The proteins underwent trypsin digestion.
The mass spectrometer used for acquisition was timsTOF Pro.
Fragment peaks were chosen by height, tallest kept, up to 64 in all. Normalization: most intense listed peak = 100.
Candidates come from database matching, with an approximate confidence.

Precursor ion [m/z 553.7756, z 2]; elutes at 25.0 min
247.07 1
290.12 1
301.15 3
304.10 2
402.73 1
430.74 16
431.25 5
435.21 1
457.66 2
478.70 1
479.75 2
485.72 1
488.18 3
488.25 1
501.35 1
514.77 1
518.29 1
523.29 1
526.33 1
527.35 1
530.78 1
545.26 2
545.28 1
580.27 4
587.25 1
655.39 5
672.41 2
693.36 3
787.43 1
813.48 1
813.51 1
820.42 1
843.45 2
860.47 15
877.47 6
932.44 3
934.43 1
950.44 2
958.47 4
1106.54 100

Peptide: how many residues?
The peptide is 9 residues long.

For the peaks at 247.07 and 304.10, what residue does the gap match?
Subtraction gives 57.03, which matches the residue mass of glycine (G) (57.02).

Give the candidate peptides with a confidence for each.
{"MDGMEVLRR": "99%"}

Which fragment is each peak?
672.41 is y5; 860.47 is y7; 430.74 is y7^2+; 488.25 is y8^2+; 247.07 is b2; 304.10 is b3; 932.44 is b8; 655.39 is y5-17; 843.45 is y7-17; 958.47 is y8-17; 479.75 is y8-17^2+; 545.26 is precursor-17^2+; 1106.54 is precursor

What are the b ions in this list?
b2, b3 and b8.